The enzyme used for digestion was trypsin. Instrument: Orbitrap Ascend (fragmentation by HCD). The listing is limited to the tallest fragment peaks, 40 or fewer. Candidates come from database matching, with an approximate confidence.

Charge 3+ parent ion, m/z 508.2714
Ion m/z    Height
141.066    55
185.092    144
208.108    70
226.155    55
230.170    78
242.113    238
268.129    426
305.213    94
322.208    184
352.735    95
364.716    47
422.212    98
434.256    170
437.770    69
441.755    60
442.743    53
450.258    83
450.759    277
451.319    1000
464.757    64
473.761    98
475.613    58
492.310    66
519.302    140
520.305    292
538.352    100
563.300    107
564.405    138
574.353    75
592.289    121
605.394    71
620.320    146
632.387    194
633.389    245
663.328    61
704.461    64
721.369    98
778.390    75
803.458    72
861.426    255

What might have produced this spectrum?
[TMTpro]-EEGTGT[Phospho]LK[TMTpro]
Probability correct: 0.99
Other possibilities: n/a

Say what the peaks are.
y1 at 451.319, y2 at 564.405, b1 at 434.256, b2 at 563.300, b3 at 620.320, b4 at 721.369, b5 at 778.390, y4-H3PO4 at 704.461, y4-H3PO4++ at 352.735, b6-H3PO4 at 861.426, parent-H3PO4+++ at 475.613, tag ion at 305.213

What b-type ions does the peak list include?
b1, b2, b3, b4 and b5.

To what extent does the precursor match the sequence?
With a calculated m/z of 508.2718, the error comes to -0.9 ppm.

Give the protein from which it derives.
Talin-2 (TLN2, Q9Y4G6), residues 141 to 148.

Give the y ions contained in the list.
y1 and y2.